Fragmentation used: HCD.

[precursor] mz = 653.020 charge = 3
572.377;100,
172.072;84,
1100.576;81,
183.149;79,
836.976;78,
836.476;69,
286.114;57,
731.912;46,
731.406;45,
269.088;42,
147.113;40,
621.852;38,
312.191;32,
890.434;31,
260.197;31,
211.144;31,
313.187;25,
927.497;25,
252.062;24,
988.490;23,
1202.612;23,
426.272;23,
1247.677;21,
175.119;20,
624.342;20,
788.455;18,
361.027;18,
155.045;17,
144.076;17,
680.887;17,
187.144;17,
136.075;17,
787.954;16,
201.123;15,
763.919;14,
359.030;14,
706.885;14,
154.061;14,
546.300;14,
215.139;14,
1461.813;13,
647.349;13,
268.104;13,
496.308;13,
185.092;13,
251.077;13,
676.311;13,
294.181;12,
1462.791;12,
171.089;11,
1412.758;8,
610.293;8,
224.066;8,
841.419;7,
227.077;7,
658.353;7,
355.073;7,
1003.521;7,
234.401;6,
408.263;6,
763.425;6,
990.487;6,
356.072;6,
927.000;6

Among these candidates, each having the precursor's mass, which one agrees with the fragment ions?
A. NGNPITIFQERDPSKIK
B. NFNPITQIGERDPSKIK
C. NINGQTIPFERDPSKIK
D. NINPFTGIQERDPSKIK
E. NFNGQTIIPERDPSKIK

It is A, NGNPITIFQERDPSKIK.

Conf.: 99%
Peak assignments:
147.113: y1
260.197: y2
572.377: y5
1247.677: y10
624.342: y10(2+)
680.887: y11(2+)
1461.813: y12
731.406: y12(2+)
787.954: y13(2+)
836.476: y14(2+)
172.072: b2
286.114: b3
154.061: b2-H2O
155.045: b2-NH3
268.104: b3-H2O
269.088: b3-NH3
144.076: a2
647.349: precursor-NH3(3+)
183.149: internal PI-CO
185.092: internal PS
187.144: internal IT-CO
211.144: internal PI
215.139: internal IT
294.181: internal PIT-H2O
312.191: internal PIT
313.187: internal PSK
426.272: internal PSKI
731.912: y12(2+) 13C
788.455: y13(2+) 13C
836.976: y14(2+) 13C